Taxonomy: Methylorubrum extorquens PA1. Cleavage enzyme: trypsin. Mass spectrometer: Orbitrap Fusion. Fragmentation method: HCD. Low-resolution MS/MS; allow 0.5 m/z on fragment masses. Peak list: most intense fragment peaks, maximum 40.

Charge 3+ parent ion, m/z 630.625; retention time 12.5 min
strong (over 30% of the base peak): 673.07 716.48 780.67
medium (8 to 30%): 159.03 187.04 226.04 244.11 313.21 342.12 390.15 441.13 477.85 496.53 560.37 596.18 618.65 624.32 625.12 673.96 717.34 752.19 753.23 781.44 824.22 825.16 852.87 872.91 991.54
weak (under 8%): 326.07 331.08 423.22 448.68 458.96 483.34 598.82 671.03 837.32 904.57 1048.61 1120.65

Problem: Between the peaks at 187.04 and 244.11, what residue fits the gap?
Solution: Difference 57.07, in line with glycine (G) (residue mass 57.02).

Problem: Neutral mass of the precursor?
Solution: Applying (m/z − 1.00728) × 3 yields 1888.853 Da.

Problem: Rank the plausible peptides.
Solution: {"DAGSGASPGAAGSGPTSGDKSR": "99%"}

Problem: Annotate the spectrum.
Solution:
| m/z | ion |
|---|---|
| 159.03 | a2 |
| 187.04 | b2 |
| 226.04 | b3-H2O |
| 244.11 | b3 |
| 313.21 | b4-H2O or b8-H2O^2 |
| 331.08 | b4 |
| 390.15 | y3 |
| 441.13 | b6-H2O or b12-H2O^2 |
| 458.96 | b6 |
| 496.53 | y10^2 |
| 560.37 | y12^2 |
| 596.18 | y13^2 |
| 624.32 | y14^2 |
| 673.07 | y15^2 |
| 716.48 | y16^2 |
| 752.19 | y17^2 |
| 753.23 | b10-H2O |
| 780.67 | y18^2 |
| 824.22 | y19^2 or b11-H2O |
| 852.87 | y20^2 |
| 904.57 | y9 |
| 991.54 | y10 |
| 1048.61 | y11 |

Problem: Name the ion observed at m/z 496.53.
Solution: Peak m/z 496.53 -> y10^2: the last 10 residues (SGPTSGDKSR), charge 2+.

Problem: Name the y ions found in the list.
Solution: y3, y9, y10, y11, y12, y13, y14, y15, y16, y17, y18 and y20.